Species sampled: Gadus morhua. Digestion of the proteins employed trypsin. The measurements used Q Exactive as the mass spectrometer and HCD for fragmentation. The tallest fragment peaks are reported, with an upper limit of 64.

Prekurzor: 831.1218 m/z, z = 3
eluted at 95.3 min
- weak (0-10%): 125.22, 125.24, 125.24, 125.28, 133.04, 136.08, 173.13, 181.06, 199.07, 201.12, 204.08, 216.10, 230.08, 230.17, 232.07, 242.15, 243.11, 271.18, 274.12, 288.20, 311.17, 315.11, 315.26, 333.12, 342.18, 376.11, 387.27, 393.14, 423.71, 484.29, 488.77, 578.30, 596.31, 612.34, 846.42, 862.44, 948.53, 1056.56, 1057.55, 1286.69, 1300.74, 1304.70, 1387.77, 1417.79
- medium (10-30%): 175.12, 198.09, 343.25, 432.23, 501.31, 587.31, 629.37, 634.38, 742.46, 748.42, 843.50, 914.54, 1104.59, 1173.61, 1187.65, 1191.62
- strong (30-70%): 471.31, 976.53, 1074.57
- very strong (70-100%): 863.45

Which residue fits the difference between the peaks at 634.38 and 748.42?
The residue matching the gap of 114.04 is asparagine (N), residue mass 114.04.

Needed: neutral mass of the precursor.
First m/z − 1.00728, then × 3: 2490.344 Da.

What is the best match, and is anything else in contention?
(tmt)-IQYNDLQSLLC(cam)ATLQNVLR (prob. 0.99)

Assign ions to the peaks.
133.04 is C(cam) immonium, 136.08 is Y immonium, 173.13 is int(SL-CO), 175.12 is y1, 198.09 is int(QS-H2O), 201.12 is int(SL), 204.08 is int(C(cam)A-CO), 216.10 is int(QS), 230.08 is int(ND), 230.17 is cleaved tag, 232.07 is int(C(cam)A), 242.15 is int(LQ), 243.11 is int(QN), 271.18 is y2-NH3, 274.12 is int(LC(cam)), 288.20 is y2, 315.11 is int(C(cam)AT-H2O), 315.26 is a1, 333.12 is int(C(cam)AT), 342.18 is int(QNV), 343.25 is b1, 387.27 is y3, 393.14 is int(YND), 471.31 is b2, 484.29 is y4-NH3, 501.31 is y4, 612.34 is y5-NH3, 629.37 is y5, 634.38 is b3, 742.46 is y6, 748.42 is b4, 843.50 is y7, 846.42 is b5-NH3, 863.45 is b5, 914.54 is y8, 948.53 is a6, 976.53 is b6, 1056.56 is y9-H2O, 1057.55 is y9-NH3, 1074.57 is y9, 1104.59 is b7, 1173.61 is b8-H2O, 1187.65 is y10, 1191.62 is b8, 1286.69 is b9-H2O, 1300.74 is y11, 1304.70 is b9, 1387.77 is y12, 1417.79 is b10